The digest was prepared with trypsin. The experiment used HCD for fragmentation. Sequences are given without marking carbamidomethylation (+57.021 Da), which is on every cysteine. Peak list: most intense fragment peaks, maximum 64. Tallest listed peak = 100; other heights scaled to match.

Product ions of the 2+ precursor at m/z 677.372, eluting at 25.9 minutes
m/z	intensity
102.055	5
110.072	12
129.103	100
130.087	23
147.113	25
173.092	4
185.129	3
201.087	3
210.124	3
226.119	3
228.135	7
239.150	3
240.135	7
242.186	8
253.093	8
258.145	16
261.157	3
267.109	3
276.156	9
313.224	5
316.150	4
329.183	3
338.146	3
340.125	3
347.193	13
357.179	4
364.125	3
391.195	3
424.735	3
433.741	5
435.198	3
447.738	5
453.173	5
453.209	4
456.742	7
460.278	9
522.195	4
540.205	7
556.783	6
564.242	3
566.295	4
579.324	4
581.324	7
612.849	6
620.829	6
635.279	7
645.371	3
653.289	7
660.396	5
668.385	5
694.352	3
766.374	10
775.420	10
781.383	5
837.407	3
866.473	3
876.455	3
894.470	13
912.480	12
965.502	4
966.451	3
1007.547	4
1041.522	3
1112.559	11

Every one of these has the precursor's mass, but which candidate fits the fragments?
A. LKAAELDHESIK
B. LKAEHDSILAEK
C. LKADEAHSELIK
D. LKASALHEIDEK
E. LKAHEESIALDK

Option B, LKAEHDSILAEK.

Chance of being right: 99%
What each peak is:
102.055 imm E
110.072 imm H
129.103 y1-H2O
130.087 y1-NH3
147.113 y1
173.092 int(AE-CO)
185.129 int(LA)
201.087 int(AE)
242.186 b2
253.093 int(HD)
258.145 y2-H2O
267.109 int(EH)
276.156 y2
313.224 b3
316.150 int(DSI)
329.183 y3-H2O
338.146 int(AEH)
340.125 int(HDS)
347.193 y3
391.195 b7++
447.738 b8++
453.173 int(AEHD)
453.209 int(HDSI)
456.742 y8++
460.278 y4
556.783 y10++
579.324 b5
620.829 y11++
660.396 y6
694.352 b6
775.420 y7
781.383 b7
866.473 a8
876.455 b8-H2O
894.470 b8
912.480 y8
1007.547 b9
1041.522 y9
1112.559 y10